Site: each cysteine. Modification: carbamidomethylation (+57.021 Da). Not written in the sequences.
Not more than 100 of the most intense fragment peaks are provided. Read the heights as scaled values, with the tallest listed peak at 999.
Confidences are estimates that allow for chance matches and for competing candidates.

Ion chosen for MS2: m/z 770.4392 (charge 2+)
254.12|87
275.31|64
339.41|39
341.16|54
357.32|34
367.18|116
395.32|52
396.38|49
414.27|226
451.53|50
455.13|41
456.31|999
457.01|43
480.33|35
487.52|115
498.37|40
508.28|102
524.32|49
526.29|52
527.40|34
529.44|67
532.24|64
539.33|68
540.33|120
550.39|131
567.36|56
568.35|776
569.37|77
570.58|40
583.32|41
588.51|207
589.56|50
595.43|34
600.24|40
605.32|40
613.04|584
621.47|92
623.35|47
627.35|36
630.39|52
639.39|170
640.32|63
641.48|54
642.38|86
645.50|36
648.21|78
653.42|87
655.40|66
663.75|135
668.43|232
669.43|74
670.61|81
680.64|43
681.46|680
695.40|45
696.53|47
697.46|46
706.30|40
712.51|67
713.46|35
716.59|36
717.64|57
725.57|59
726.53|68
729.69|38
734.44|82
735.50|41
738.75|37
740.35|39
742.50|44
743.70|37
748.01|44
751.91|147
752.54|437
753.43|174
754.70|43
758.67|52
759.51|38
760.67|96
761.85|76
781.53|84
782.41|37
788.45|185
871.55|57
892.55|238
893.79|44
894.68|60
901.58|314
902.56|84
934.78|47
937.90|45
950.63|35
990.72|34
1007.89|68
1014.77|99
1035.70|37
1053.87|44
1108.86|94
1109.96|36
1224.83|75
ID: EADPLILSITPDKK - 99%
Monoisotopic mass: 1538.8556 Da | Error: +5.4 ppm | Intensity explained: 31% | Bond coverage: 8 of 13 | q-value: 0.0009 | Protein match: Biopolymer transport protein, ExbD/TolR family (MXAN_1447, Q1DCB9) | Residues: 60-73 | Protein's organism: Myxococcus xanthus | Measured neutral mass: 1538.864 Da
Assignments:
m/z 275.31: y2
m/z 395.32: b4-18
m/z 487.52: y4
m/z 498.37: a5
m/z 508.28: b5-18
m/z 526.29: b5
m/z 588.51: y5
m/z 589.56: y5 M+1
m/z 613.04: y11^2
m/z 621.47: b6-18
m/z 639.39: b6
m/z 640.32: b6 M+1
m/z 670.61: y12^2
m/z 734.44: b7-18
m/z 735.50: b7-18 M+1
m/z 752.54: b7
m/z 753.43: b7 M+1
m/z 788.45: y7
m/z 901.58: y8
m/z 902.56: y8 M+1
m/z 1014.77: y9
m/z 1035.70: b10-18
m/z 1224.83: y11

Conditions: Derived from Myxococcus xanthus DK 1622. Proteomics of Myxococcus xanthus colony boundaries formed between wild-type DK1622 and the incompatible immunity mutant ΔMXAN_0049 on agar plates. Cells from the boundary zone are compared with cells from non-boundary interaction zones (DK1622 against DK1622 and ΔMXAN_0049 against ΔMXAN_0049), with three biological replicates each. Sample conditions: strain: DK1622; material: colony cells from interaction zone; medium: CTT agar (1.5%); pairing: wild type with wild type (non-boundary); genotype: wild type. Enzymatic digestion was performed using trypsin. For these measurements the instrument was LTQ Orbitrap Velos and fragmentation was done by CID. MS2 resolution: low (0.5 m/z tolerance).